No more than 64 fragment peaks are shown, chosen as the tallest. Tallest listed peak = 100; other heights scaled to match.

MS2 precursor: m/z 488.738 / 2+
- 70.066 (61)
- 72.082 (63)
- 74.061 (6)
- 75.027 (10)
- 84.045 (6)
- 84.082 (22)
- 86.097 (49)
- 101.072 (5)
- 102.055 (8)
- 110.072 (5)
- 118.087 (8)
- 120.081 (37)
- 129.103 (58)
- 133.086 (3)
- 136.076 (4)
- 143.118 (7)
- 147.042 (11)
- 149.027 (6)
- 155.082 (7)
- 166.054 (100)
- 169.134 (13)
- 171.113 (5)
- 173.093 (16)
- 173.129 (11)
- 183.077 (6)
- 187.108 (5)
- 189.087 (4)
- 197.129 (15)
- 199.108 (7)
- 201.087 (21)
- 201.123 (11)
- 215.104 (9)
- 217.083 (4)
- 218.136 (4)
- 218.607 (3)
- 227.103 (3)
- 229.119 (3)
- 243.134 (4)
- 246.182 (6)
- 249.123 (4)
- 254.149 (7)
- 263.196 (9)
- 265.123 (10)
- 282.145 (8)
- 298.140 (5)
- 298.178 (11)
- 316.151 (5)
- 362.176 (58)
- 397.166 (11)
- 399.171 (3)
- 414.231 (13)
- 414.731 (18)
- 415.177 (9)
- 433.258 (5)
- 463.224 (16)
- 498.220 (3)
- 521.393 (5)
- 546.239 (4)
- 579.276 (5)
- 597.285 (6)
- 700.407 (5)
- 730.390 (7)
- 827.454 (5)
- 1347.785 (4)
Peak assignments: imm. P (70.07) | imm. V (72.08) | imm. T (74.06) | imm. E-H2O (84.05) | a1 (102.06) | internal-AV-CO (143.12) | y1 (166.05) | internal-PV-CO (169.13) | internal-AV (171.11) | a2 (173.09) | b2-H2O (183.08) | internal-VD-CO (187.11) | internal-PV (197.13) | internal-TP (199.11) | b2 (201.09) | y2-CH4SO (201.12) | internal-VD (215.10) | y2 (265.12) | b3-H2O (282.15) | internal-DVT-H2O (298.14) | y3-CH4SO (298.18) | internal-DVT (316.15) | y3 (362.18) | y4 (463.22) | b6-H2O (597.29)
Ranked matches: {"EAVDVTPVM(ox)": 0.99}
Modified residues: oxidation on M9
Protein match: Signal peptide peptidase-like 2B (SPPL2B, Q8TCT7)
Residues: 217-225
Neutral mass: 975.461 Da
Residues the ladder does not order: E1-A2, V3-V5

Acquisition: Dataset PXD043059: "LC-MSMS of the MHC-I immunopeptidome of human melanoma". The sample is from Homo sapiens. The sample: extract: MHC class I immunoprecipitated peptides. No enzymatic digestion preceded the measurement of these peptides. These spectra were measured on orbitrap.